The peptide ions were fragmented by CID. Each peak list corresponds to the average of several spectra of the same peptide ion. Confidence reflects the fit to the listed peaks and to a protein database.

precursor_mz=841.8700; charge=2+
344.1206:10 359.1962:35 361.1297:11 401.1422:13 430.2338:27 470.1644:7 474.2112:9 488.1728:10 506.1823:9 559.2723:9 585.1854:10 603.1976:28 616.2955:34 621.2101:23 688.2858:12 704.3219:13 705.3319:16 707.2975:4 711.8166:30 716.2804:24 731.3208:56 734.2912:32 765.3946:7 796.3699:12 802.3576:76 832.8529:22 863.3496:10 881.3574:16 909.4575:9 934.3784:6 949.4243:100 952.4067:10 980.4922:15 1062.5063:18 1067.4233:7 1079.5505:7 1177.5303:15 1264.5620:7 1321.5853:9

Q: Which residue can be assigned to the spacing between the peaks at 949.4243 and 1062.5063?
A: The gap is 113.0820, which matches leucine or isoleucine (L/I), residue mass 113.0841.

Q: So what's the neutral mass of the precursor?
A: 1681.725 Da, obtained as 2 × (m/z − 1.00728).

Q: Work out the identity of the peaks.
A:
b3-H2O 344.1206
y3 359.1962
int(TGSD) 361.1297
b4-H2O 401.1422
y4 430.2338
b5-H2O 488.1728
b5 506.1823
y5 559.2723
b6-H2O 603.1976
y6 616.2955
b6 621.2101
y14^2+ 711.8166
b7-H2O 716.2804
y7 731.3208
b7 734.2912
y8 802.3576
precursor-H2O^2+ 832.8529
b8-H2O 863.3496
b8 881.3574
b9-H2O 934.3784
y9 949.4243
y10 1062.5063
b10 1067.4233
y11 1177.5303
y12 1264.5620
y13 1321.5853

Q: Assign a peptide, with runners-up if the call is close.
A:
#1 EMTGSDIFADGEAPSR | 99%

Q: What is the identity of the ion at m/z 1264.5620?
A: Assignment for m/z 1264.5620: y12, i.e. the last 12 residues (SDIFADGEAPSR), charge 1+.

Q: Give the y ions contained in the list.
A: y3, y4, y5, y6, y7, y8, y9, y10, y11, y12, y13 and y14.

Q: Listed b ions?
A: b5, b6, b7, b8 and b10.

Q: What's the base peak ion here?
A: The signal at m/z 949.4243 corresponds to y9, namely the last 9 residues (FADGEAPSR), charge 1+.